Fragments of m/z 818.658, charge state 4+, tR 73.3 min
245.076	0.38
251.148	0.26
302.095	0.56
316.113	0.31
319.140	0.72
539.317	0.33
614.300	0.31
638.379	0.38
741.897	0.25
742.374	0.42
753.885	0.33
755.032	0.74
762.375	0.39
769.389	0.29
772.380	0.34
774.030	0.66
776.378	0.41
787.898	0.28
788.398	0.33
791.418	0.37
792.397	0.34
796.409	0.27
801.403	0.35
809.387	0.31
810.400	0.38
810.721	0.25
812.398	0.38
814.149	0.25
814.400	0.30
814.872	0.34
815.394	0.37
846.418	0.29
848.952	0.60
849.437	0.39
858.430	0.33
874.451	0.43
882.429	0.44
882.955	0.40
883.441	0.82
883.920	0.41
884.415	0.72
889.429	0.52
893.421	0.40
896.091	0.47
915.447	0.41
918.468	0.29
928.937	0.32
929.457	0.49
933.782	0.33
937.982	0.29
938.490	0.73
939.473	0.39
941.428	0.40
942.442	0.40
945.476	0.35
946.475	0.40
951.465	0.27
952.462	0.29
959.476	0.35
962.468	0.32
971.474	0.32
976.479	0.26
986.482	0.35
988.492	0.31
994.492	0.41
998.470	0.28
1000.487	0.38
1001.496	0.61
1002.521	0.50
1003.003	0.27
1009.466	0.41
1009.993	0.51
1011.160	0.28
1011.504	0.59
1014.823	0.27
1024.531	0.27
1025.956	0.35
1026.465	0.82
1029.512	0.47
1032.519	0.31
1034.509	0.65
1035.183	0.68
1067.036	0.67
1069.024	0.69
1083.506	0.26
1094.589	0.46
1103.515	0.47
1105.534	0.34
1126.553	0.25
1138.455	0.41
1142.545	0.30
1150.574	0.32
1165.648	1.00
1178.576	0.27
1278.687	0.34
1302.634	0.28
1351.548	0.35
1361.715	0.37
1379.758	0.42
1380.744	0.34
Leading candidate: AVADYVRNIHDTSDLDAIAKDVFQHSQSR
Confidence: very likely
Modifications: none
From protein: Constitutive coactivator of PPAR-gamma-like protein 1 (FAM120A, Q6A0A9)
Organism: Mus musculus
Precursor neutral mass: 3270.603 Da
Identified fragments: 614.300 [y5], 742.374 [y6], 889.429 [y7], 988.492 [y8], 1103.515 [y9], 1302.634 [y11], 801.403 [y14++], 915.447 [y16++], 1034.509 [y27+++], 1002.521 [b9], 893.421 [b16++], 928.937 [b17++], 1142.545 [b21++], 971.474 [y8-NH3], 792.397 [y14-H2O++], 848.952 [y15-H2O++], 849.437 [y15-NH3++], 1000.487 [y18-H2O++], 1126.553 [y20-H2O++], 884.415 [b16-H2O++], 976.479 [b18-H2O++], 814.149 [precursor-H2O++++], 814.400 [precursor-NH3++++]

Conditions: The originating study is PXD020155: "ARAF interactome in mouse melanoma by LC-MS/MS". The sample was taken from Mus musculus. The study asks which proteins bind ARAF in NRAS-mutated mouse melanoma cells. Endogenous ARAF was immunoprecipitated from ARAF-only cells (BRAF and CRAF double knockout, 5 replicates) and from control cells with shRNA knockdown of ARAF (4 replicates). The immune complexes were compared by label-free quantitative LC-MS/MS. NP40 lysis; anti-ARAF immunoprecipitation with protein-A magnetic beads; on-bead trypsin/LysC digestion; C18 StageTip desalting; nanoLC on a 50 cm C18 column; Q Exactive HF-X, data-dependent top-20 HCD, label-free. The sample: strain: NRAS-mutated mouse melanoma cells; material: cultured melanoma cells; medium: HAM F-12 with 10% fetal bovine serum; extract: anti-ARAF immunoprecipitation, on-bead tryptic digest. Proteolysis: trypsin. Recorded with HCD fragmentation (instrument: Q Exactive HF-X).